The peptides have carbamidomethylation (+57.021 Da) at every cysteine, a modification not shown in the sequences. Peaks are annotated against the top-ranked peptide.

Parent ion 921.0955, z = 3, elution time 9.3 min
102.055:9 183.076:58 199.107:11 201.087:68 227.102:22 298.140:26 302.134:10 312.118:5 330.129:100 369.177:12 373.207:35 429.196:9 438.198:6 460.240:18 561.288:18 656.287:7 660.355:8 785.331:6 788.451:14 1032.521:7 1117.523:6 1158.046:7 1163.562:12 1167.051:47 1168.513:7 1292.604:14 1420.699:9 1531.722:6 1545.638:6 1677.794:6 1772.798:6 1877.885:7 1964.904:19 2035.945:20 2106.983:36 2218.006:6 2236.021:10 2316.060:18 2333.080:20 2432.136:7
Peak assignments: 373.207 is y3, 460.240 is y4, 561.288 is y5, 660.355 is y6, 788.451 is y7, 1032.521 is y9, 1163.562 is y10, 1292.604 is y11, 1420.699 is y12, 1677.794 is y14, 1877.885 is y16, 1964.904 is y17, 2035.945 is y18, 2106.983 is y19, 2236.021 is y20, 2333.080 is y21, 1167.051 is y21++, 2432.136 is y22, 201.087 is b2, 330.129 is b3, 429.196 is b4, 1531.722 is y13-NH3, 2218.006 is y20-H2O, 2316.060 is y21-NH3, 1158.046 is y21-H2O++, 183.076 is b2-H2O, 312.118 is b3-H2O, 102.055 is a1, 302.134 is a3, 199.107 is internal PE-CO, 227.102 is internal PE, 298.140 is internal PEA, 369.177 is internal PEAA
Top hit: (ac)-SAEVPEAASAEEQKEMEDKVTSPEK [0.99]
Modified residues: acetylation on the N-terminus
Formula: C114H185N29O48S
Calculated monoisotopic mass: 2760.2648 Da
Precursor error: -0.0 ppm
Intensity explained: 94%
Bond coverage: 18 of 24
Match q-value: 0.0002
Residues whose order the peaks leave open: S1-A2, A10-E11, E12-Q13, E17-D18, P23-K25

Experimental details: Sample details: material: cells. The proteins were cleaved with trypsin. The measurements were made on Orbitrap Fusion Lumos.